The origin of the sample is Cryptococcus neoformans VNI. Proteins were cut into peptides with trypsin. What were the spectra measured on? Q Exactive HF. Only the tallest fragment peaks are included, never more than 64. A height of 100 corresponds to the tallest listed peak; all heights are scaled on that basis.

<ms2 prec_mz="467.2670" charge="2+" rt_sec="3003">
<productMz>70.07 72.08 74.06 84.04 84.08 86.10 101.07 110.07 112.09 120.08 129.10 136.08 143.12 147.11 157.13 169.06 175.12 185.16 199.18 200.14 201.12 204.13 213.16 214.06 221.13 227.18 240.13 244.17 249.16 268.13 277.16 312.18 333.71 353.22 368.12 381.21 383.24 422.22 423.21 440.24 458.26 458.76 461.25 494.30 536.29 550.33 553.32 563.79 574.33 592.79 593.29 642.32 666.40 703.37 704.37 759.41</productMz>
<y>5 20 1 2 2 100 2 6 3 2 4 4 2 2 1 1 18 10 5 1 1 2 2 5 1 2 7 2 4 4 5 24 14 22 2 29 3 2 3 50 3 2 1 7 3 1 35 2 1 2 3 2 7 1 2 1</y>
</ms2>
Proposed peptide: [Gln->pyro-Glu]-QGVLLQHR
Assignment confidence: 99%
Elemental formula: C41H68N14O11
Calculated mass: 932.5192 Da
Precursor mass error: +0.3 ppm
Share of listed intensity explained: 87%
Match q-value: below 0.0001
Protein: 40S ribosomal protein S6 (CNAG_01152, J9VL75)
Protein positions: 65-72
Ions assigned: 86.10 -> immonium L/I; 440.24 -> y_3; 553.32 -> y_4; 381.21 -> b_4; 312.18 -> y_2; 353.22 -> a_4; 72.08 -> immonium V; 175.12 -> y_1; 333.71 -> y_5(2+); 185.16 -> internal VL-CO; 666.40 -> y_5; 494.30 -> b_5; 240.13 -> a_3; 110.07 -> immonium H; 277.16 -> y_4(2+); 199.18 -> internal LL-CO; 268.13 -> b_3; 423.21 -> y_3-NH3; 112.09 -> immonium R-NH3; 536.29 -> y_4-NH3; 383.24 -> y_6(2+); 458.26 -> precursor-H2O(2+); 422.22 -> y_3-H2O; 458.76 -> precursor-NH3(2+); 84.04 -> a_1; 213.16 -> internal VL; 227.18 -> internal LL; 101.07 -> immonium Q; 169.06 -> b_2; 759.41 -> b_7